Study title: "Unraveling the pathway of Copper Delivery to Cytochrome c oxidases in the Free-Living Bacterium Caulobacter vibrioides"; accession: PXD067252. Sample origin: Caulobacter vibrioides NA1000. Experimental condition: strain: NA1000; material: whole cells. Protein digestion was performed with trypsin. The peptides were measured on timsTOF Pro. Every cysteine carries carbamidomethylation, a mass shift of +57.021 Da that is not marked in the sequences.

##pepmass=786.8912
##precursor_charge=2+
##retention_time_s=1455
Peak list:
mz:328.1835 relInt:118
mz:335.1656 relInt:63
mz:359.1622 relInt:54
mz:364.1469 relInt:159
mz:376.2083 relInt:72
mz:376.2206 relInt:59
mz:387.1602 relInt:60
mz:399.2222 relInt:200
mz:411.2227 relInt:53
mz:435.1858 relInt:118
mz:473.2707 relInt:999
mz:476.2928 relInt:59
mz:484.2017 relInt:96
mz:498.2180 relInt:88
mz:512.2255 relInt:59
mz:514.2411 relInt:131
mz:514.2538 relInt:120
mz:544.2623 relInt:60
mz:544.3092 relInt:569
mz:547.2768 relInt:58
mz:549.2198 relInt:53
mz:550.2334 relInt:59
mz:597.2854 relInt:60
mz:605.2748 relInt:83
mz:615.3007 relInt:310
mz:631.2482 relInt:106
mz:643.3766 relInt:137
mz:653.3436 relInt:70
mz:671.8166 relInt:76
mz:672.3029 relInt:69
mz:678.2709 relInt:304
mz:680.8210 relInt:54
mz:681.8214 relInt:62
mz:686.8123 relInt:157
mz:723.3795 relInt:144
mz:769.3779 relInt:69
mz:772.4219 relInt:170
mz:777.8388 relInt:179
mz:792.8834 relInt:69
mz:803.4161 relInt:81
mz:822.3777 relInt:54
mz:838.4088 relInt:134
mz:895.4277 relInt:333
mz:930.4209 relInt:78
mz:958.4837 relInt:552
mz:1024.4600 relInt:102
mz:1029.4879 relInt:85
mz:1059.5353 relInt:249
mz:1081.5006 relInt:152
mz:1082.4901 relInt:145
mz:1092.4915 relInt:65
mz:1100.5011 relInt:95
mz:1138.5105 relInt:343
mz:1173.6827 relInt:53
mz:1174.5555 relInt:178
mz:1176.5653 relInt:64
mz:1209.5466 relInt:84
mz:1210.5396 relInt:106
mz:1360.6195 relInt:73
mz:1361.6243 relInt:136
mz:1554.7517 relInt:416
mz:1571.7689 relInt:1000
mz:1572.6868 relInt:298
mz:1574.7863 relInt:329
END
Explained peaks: 376.2206 y4, 473.2707 y5, 544.3092 y6, 643.3766 y7, 772.4219 y8, 958.4837 y10, 1059.5353 y11, 1174.5555 y12, 1360.6195 y14, 680.8210 y14²⁺, 328.1835 b3, 399.2222 b4, 514.2538 b5, 615.3007 b6, 930.4209 b9, 1029.4879 b10, 1100.5011 b11, 671.8166 y14-H2O²⁺, 672.3029 y14-NH3²⁺, 597.2854 b6-H2O, 1082.4901 b11-H2O
Peptide matches:
- LVDADTGEEVAPAGTK (near certain)
Chemical formula: C66H109N17O27
Theoretical neutral mass: 1571.7679 Da
Precursor error: -0.0 ppm
Explained intensity: 41%
Bond coverage: 10 of 15
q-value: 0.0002
Precursor neutral mass: 1571.768 Da
Specificity: one end was not made by the enzyme
Residues the ladder does not order: L1-V2, G7-E8, A13-K16